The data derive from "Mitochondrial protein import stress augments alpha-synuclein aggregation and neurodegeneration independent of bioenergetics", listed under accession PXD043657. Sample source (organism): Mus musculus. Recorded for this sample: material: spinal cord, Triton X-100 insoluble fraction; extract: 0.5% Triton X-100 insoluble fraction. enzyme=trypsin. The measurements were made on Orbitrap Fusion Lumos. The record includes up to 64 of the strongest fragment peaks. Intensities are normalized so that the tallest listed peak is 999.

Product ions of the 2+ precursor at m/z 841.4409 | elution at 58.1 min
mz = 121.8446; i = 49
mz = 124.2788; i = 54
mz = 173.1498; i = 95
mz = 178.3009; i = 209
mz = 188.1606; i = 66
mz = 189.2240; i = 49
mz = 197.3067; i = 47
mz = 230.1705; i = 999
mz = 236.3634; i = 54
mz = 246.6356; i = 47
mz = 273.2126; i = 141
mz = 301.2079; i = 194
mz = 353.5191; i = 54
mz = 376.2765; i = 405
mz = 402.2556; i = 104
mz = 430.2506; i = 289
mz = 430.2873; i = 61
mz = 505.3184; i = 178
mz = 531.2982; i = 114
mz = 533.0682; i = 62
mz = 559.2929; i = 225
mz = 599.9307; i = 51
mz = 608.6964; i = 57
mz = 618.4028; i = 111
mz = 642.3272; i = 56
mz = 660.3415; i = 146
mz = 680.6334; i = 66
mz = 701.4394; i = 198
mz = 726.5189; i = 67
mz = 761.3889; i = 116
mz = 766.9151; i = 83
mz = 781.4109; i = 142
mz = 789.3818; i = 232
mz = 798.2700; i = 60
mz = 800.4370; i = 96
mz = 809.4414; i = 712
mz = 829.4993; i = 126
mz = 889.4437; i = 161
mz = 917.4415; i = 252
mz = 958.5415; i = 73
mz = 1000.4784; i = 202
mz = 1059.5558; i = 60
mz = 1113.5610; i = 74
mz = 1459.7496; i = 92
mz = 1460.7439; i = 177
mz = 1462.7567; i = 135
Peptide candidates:
1) (+229.16)-AEETEQM(+15.99)IEK(+229.16) [0.99]
Modifications: a TMT 6/10/11-plex tag on the N-terminus, oxidation on M7 and a TMT 6/10/11-plex tag on K10
Chemical formula: C65[13C]8H122N14[15N]2O26S
Theoretical neutral mass: 1680.8646 Da
Mass error: +1.6 ppm
Organism: Mus musculus
Residues the ladder does not order: none
Matched peaks:
mz = 121.8446; i = 49; ion = n/a
mz = 124.2788; i = 54; ion = n/a
mz = 173.1498; i = 95; ion = n/a
mz = 178.3009; i = 209; ion = n/a
mz = 188.1606; i = 66; ion = n/a
mz = 189.2240; i = 49; ion = n/a
mz = 197.3067; i = 47; ion = n/a
mz = 230.1705; i = 999; ion = whole tag
mz = 236.3634; i = 54; ion = n/a
mz = 246.6356; i = 47; ion = n/a
mz = 273.2126; i = 141; ion = a1
mz = 301.2079; i = 194; ion = b1
mz = 353.5191; i = 54; ion = n/a
mz = 376.2765; i = 405; ion = y1
mz = 402.2556; i = 104; ion = a2
mz = 430.2506; i = 289; ion = b2
mz = 430.2873; i = 61; ion = n/a
mz = 505.3184; i = 178; ion = y2
mz = 531.2982; i = 114; ion = a3
mz = 533.0682; i = 62; ion = n/a
mz = 559.2929; i = 225; ion = b3
mz = 599.9307; i = 51; ion = n/a
mz = 608.6964; i = 57; ion = n/a
mz = 618.4028; i = 111; ion = y3
mz = 642.3272; i = 56; ion = b4-18
mz = 660.3415; i = 146; ion = b4
mz = 680.6334; i = 66; ion = n/a
mz = 701.4394; i = 198; ion = y4-64
mz = 726.5189; i = 67; ion = n/a
mz = 761.3889; i = 116; ion = a5
mz = 766.9151; i = 83; ion = n/a
mz = 781.4109; i = 142; ion = n/a
mz = 789.3818; i = 232; ion = b5
mz = 798.2700; i = 60; ion = n/a
mz = 800.4370; i = 96; ion = n/a
mz = 809.4414; i = 712; ion = precursor-64(2+)
mz = 829.4993; i = 126; ion = y5-64
mz = 889.4437; i = 161; ion = a6
mz = 917.4415; i = 252; ion = b6
mz = 958.5415; i = 73; ion = y6-64
mz = 1000.4784; i = 202; ion = b7-64
mz = 1059.5558; i = 60; ion = n/a
mz = 1113.5610; i = 74; ion = b8-64
mz = 1459.7496; i = 92; ion = n/a
mz = 1460.7439; i = 177; ion = n/a
mz = 1462.7567; i = 135; ion = n/a